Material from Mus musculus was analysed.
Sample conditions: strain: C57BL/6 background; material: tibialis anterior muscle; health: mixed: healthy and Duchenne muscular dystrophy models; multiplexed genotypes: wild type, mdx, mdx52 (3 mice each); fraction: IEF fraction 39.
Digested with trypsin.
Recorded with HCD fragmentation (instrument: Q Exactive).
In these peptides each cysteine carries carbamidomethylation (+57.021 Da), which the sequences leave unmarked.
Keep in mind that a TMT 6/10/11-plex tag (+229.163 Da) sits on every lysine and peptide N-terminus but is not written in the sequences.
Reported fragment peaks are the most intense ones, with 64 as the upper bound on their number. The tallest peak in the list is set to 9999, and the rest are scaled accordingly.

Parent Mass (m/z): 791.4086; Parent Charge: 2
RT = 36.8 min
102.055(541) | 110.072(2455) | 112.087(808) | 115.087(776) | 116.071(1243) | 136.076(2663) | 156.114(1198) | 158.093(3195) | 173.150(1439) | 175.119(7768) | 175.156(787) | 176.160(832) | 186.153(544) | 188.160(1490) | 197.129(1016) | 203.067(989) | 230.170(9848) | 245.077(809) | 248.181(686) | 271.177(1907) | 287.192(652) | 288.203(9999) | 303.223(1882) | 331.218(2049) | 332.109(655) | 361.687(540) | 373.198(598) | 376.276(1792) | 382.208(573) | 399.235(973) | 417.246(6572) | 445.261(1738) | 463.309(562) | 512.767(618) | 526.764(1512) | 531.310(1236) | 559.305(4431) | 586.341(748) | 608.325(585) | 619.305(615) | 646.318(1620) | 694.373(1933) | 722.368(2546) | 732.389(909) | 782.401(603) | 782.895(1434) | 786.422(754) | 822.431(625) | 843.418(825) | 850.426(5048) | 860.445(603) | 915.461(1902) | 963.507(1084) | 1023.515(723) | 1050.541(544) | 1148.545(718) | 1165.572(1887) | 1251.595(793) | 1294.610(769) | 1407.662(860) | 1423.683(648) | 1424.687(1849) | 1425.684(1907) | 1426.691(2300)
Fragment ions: 175.119 (y1 +R) | 288.203 (y2 +L) | 417.246 (y3 +E) | 619.305 (y5 +SD) | 732.389 (y6 +L) | 860.445 (y7 +Q) | 1023.515 (y8 +Y) | 1251.595 (y10 +NN) | 331.218 (b1 +T) | 445.261 (b2 +N) | 559.305 (b3 +N) | 722.368 (b4 +Y) | 850.426 (b5 +Q) | 963.507 (b6 +L) | 1050.541 (b7 +S) | 1165.572 (b8 +D) | 1294.610 (b9 +E) | 158.093 (y1-NH3) | 271.177 (y2-NH3) | 399.235 (y3-H2O) | 843.418 (y7-NH3) | 1148.545 (b8-NH3) | 303.223 (a1) | 531.310 (a3) | 694.373 (a4) | 822.431 (a5) | 782.401 (prec-H2O²⁺) | 782.895 (prec-NH3²⁺) | 203.067 (internal SD) | 245.077 (internal DE) | 332.109 (internal SDE) | 102.055 (Imm-E) | 112.087 (Imm-R-NH3) | 136.076 (Imm-Y) | 230.170 (intact tag)
Sequence: TNNYQLSDELR [99%]
Modifications: only the fixed ones
Molecular formula: C64[13C]4H109N18[15N]O24
Monoisotopic mass: 1580.7997 Da
Precursor mass error: +1.8 ppm
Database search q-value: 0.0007
Taxon: Mus musculus